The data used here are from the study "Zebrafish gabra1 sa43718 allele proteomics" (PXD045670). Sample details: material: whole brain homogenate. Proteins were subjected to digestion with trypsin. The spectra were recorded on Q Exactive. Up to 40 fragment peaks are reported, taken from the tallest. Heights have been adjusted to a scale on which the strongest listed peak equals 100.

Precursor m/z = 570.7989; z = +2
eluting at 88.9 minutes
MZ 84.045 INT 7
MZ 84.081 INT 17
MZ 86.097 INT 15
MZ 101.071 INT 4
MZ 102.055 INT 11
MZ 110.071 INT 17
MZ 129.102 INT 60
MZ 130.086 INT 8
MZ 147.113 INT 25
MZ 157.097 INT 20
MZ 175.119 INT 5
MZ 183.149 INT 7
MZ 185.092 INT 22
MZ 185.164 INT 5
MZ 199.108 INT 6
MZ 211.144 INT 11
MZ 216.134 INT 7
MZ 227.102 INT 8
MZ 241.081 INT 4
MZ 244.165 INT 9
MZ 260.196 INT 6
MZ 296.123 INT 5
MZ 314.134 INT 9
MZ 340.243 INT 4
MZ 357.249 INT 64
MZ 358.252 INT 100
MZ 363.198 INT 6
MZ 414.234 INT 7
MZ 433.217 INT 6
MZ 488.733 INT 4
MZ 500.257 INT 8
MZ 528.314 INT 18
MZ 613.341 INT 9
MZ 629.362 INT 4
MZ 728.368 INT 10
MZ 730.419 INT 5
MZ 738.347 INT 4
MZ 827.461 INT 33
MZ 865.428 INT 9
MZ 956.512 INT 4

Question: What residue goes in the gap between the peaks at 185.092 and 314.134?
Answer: Delta = 129.042; match: glutamate (E) (residue mass 129.043).

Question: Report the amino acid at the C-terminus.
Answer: It is lysine (K).

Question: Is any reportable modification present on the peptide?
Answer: None to report.

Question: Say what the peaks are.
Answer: 147.11: y1, 528.31: y5, 629.36: y6, 827.46: y8, 414.23: y8++, 956.51: y9, 185.09: b2, 314.13: b3, 129.10: y1-H2O, 130.09: y1-NH3, 296.12: b3-H2O, 157.10: a2, 84.05: imm E-H2O, 84.08: imm K-NH3, 101.07: imm Q, 102.06: imm E

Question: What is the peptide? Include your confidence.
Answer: {"SPEPTTPQGVK": "confident"}
Likely co-fragmented peptide: SKEEQELHDIHSTR (3+, m/z 570.28): 175.12: y1, 216.13: b2, 363.20: y3, 500.26: y4, 613.34: y5, 728.37: y6, 865.43: y7